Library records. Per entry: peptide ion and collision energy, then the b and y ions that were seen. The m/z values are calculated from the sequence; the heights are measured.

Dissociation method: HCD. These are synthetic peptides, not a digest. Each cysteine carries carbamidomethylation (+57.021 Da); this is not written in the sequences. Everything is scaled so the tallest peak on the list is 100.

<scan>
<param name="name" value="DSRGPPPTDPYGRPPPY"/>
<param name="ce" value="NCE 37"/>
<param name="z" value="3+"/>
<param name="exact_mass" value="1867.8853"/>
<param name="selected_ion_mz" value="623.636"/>
<mz_values>182.081 203.066 257.124 279.134 305.651 354.177 359.167 376.187 416.189 462.215 473.239 473.743 513.242 610.294 629.341 686.362 698.834 808.395 849.425 923.422 946.478 1061.505</mz_values>
<intensity_values>100 4 88 43 71 19 13 33 34 10 53 28 28 15 6 74 8 21 62 57 91 9</intensity_values>
<ann>"y1" "b2" "b5(2+)" "y2" "b6(2+)" "b7(2+)" "b3" "y3" "b4" "b9(2+)" "y4" "y8(2+)" "b5" "b6" "y5" "y6" "b13(2+)" "b8" "y7" "b9" "y8" "y9"</ann>
</scan>

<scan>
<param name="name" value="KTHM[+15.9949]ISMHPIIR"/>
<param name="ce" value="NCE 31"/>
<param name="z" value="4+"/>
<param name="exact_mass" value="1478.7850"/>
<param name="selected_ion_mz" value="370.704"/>
<mz_values>175.119 184.108 230.150 249.674 257.626 285.162 288.203 318.203 357.684 367.209 383.723 401.287 417.555 427.239 451.237 483.781 498.340 514.244 557.299 635.399 714.360 766.439 845.401 853.471 966.555</mz_values>
<intensity_values>24 2 1 71 1 1 41 15 3 5 2 55 3 14 4 4 100 1 1 9 1 2 1 6 1</intensity_values>
<ann>"y1" "b3(2+)" "b2" "y4(2+)" "b4(2+)" "y7(3+)" "y2" "y5(2+)" "b6(2+)" "b3" "y6(2+)" "y3" "y10(3+)" "y7(2+)" "y11(3+)" "y8(2+)" "y4" "b4" "y9(2+)" "y5" "b6" "y6" "b7" "y7" "y8"</ann>
</scan>

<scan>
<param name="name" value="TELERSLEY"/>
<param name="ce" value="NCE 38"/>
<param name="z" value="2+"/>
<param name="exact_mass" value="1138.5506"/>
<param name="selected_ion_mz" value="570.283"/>
<mz_values>182.081 231.098 311.124 315.166 344.182 358.682 424.208 473.224 629.325 667.341 716.357 796.384 829.441 909.468 958.484 1038.510</mz_values>
<intensity_values>50 61 2 1 4 1 1 1 12 16 19 32 16 100 20 11</intensity_values>
<ann>"y1" "b2" "y2" "b5(2+)" "b3" "b6(2+)" "y3" "b4" "b5" "y5" "b6" "y6" "b7" "y7" "b8" "y8"</ann>
</scan>

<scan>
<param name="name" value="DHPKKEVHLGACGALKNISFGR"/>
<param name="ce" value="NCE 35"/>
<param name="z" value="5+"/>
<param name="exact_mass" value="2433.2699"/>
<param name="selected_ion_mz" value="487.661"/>
<mz_values>127.050 175.119 190.108 232.140 233.624 253.093 303.672 324.507 350.146 379.209 381.209 404.888 408.217 411.235 466.241 467.777 478.241 486.257 488.598 503.296 531.806 534.284 542.799 567.307 571.309 579.325 606.336 606.828 611.822 619.325 647.340 675.851 686.843 693.368 715.354 732.393 750.872 807.414 821.463 834.447 871.462 934.547</mz_values>
<intensity_values>1 33 2 26 2 100 1 1 2 66 10 5 2 12 70 8 5 14 2 7 18 4 6 2 5 19 2 12 8 7 3 6 2 30 9 2 10 7 7 2 3 2</intensity_values>
<ann>"b2(2+)" "y1" "y3(2+)" "y2" "y4(2+)" "b2" "b5(2+)" "b8(3+)" "b3" "y3" "b10(3+)" "b11(3+)" "y11(3+)" "y7(2+)" "y4" "y8(2+)" "b4" "b8(2+)" "y14(3+)" "y9(2+)" "y10(2+)" "y15(3+)" "b9(2+)" "y16(3+)" "b10(2+)" "y5" "b5" "b11(2+)" "y11(2+)" "b17(3+)" "y12(2+)" "y13(2+)" "b12(2+)" "y6" "b13(2+)" "y14(2+)" "b14(2+)" "b15(2+)" "y7" "b7" "b16(2+)" "y8"</ann>
</scan>

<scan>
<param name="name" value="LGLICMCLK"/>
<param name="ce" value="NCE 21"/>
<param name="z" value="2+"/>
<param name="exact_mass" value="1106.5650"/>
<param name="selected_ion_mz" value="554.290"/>
<mz_values>147.113 171.113 260.197 284.197 397.281 412.695 420.228 469.237 497.748 551.268 557.312 688.352 711.299 824.383 848.383 937.467 961.467 994.488</mz_values>
<intensity_values>10 10 4 47 19 9 8 37 6 16 5 3 100 64 4 13 6 36</intensity_values>
<ann>"y1" "b2" "y2" "b3" "b4" "y6(2+)" "y3" "y7(2+)" "y8(2+)" "y4" "b5" "b6" "y5" "y6" "b7" "y7" "b8" "y8"</ann>
</scan>

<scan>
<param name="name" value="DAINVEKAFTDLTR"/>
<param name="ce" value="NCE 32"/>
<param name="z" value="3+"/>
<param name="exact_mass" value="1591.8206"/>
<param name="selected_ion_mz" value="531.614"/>
<mz_values>175.119 187.071 276.167 300.155 303.166 376.701 389.251 414.198 476.267 504.278 513.267 540.788 590.322 605.325 642.309 647.344 703.886 739.404 752.394 770.404 823.431 841.441 951.526 988.510 1080.568 1179.637</mz_values>
<intensity_values>7 27 6 9 1 1 22 5 19 20 4 20 28 34 1 100 32 2 32 1 47 8 15 1 15 1</intensity_values>
<ann>"y1" "b2" "y2" "b3" "y5(2+)" "y6(2+)" "y3" "b4" "y8(2+)" "y4" "b5" "y9(2+)" "y10(2+)" "y5" "b6" "y11(2+)" "y12(2+)" "y13(2+)" "y6" "b7" "y7" "b8" "y8" "b9" "y9" "y10"</ann>
</scan>

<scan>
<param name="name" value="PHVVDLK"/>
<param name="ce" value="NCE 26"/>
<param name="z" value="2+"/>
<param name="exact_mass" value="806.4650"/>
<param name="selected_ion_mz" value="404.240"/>
<mz_values>147.113 217.132 235.119 260.197 334.187 355.713 375.224 474.292 548.283 573.361 661.367 710.420</mz_values>
<intensity_values>28 4 53 100 12 37 7 9 69 38 6 20</intensity_values>
<ann>"y1" "b4(2+)" "b2" "y2" "b3" "y6(2+)" "y3" "y4" "b5" "y5" "b6" "y6"</ann>
</scan>

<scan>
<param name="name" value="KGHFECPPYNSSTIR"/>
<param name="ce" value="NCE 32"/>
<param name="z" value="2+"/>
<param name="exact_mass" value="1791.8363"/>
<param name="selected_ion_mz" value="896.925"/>
<mz_values>175.119 323.183 470.251 599.294 759.324 804.367 832.878 856.377 937.474 1034.526 1116.493 1194.557 1323.600 1470.668</mz_values>
<intensity_values>25 27 13 21 35 26 19 5 18 100 6 40 28 19</intensity_values>
<ann>"y1" "b3" "b4" "b5" "b6" "y13(2+)" "y14(2+)" "b7" "y8" "y9" "b9" "y10" "y11" "y12"</ann>
</scan>

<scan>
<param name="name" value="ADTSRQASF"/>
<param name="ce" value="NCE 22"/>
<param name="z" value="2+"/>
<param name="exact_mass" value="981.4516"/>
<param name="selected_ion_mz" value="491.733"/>
<mz_values>166.086 187.071 253.118 288.119 324.155 365.678 375.151 398.701 409.194 452.214 456.215 531.252 608.315 659.311 695.347 730.348 796.395 817.380 911.422</mz_values>
<intensity_values>97 34 100 12 7 12 2 44 47 5 7 10 9 19 31 94 57 99 9</intensity_values>
<ann>"y1" "b2" "y2" "b3" "y3" "b7(2+)" "b4" "y7(2+)" "b8(2+)" "y4" "y8(2+)" "b5" "y5" "b6" "y6" "b7" "y7" "b8" "y8"</ann>
</scan>

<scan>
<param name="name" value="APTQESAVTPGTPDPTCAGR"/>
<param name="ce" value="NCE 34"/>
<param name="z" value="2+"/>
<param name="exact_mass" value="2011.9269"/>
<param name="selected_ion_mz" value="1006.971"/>
<mz_values>169.097 175.119 232.140 270.145 303.178 398.203 463.208 527.246 564.256 564.759 614.278 615.283 661.309 685.315 776.336 784.384 873.388 885.431 974.436 1031.458 1128.510 1229.558 1328.626 1399.663 1486.695 1615.738 1743.797 1844.844</mz_values>
<intensity_values>5 2 2 3 2 6 2 8 1 1 8 1 100 7 1 4 11 2 2 4 47 21 10 6 7 3 1 1</intensity_values>
<ann>"b2" "y1" "y2" "b3" "y3" "b4" "y4" "b5" "y5" "y11(2+)" "b6" "y12(2+)" "y6" "b7" "y7" "b8" "y8" "b9" "y9" "y10" "y11" "y12" "y13" "y14" "y15" "y16" "y17" "y18"</ann>
</scan>

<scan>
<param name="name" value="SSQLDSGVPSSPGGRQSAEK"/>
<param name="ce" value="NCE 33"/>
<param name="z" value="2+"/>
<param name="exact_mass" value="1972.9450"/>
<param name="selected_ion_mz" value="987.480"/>
<mz_values>147.113 175.071 276.155 303.130 347.193 416.214 434.225 508.760 531.241 562.283 600.802 618.273 650.336 675.294 678.847 718.384 722.363 774.363 779.876 814.387 832.427 836.418 871.416 900.448 914.427 929.480 943.964 958.448 1016.512 1045.480 1103.544 1200.597 1299.665 1356.687 1412.676 1443.719 1540.735 1558.746 1671.830</mz_values>
<intensity_values>2 1 2 8 2 5 2 1 7 1 11 3 1 12 1 1 11 12 2 1 2 4 1 2 1 21 1 1 7 1 4 100 3 6 1 6 1 3 1</intensity_values>
<ann>"y1" "b2" "y2" "b3" "y3" "b4" "y4" "y10(2+)" "b5" "y5" "y12(2+)" "b6" "y13(2+)" "b7" "y14(2+)" "y6" "y15(2+)" "b8" "y16(2+)" "b17(2+)" "y8" "y17(2+)" "b9" "y18(2+)" "b19(2+)" "y9" "y19(2+)" "b10" "y10" "b11" "y11" "y12" "y13" "y14" "b15" "y15" "b16" "y16" "y17"</ann>
</scan>